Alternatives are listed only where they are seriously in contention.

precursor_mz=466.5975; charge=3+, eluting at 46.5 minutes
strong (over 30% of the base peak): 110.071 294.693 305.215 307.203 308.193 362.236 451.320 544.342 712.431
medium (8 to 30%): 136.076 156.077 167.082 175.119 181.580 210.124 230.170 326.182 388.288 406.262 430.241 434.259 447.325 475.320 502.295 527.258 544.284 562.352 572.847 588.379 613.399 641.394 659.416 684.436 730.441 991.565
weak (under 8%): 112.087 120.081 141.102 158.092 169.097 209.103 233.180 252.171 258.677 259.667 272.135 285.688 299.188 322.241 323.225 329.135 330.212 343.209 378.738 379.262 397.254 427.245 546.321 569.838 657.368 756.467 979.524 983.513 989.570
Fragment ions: 451.320: y1; 588.379: y2; 294.693: y2++; 659.416: y3; 330.212: y3++; 756.467: y4; 378.738: y4++; 362.236: b1; 475.320: b2; 544.342: b3-H3PO4; 641.394: b4-H3PO4; 712.431: b5-H3PO4; 447.325: a2; 141.102: int PA-CO; 169.097: int PA; 209.103: int AH; 110.071: imm H; 305.215: whole tag
Suggested sequence: [TMTpro]-GIS[Phospho]PAHK[TMTpro]
How sure: very high
Calculated monoisotopic mass: 1396.7725 Da
Matched intensity: 48%
Backbone bonds with an ion: 6 of 6
Protein: Oxysterol-binding protein-related protein 6 (OSBPL6, Q9BZF3)
Species: Homo sapiens
Neutral mass: 1396.771 Da
Residues whose order the peaks leave open: none

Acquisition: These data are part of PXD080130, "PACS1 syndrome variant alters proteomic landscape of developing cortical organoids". Taxon: Homo sapiens. Organoids were sonicated and digested with trypsin on S-Traps, then labelled in five TMTpro 16-plexes with a pooled reference channel. Peptides were split for high-pH reverse-phase fractionation (8 fractions) and Fe-NTA phosphopeptide enrichment (5 fractions), then analysed on an Orbitrap Fusion Lumos. Sample details: material: cortical organoids. Digestion protease: trypsin. Mass spectrometer Orbitrap Fusion Lumos, fragmentation HCD.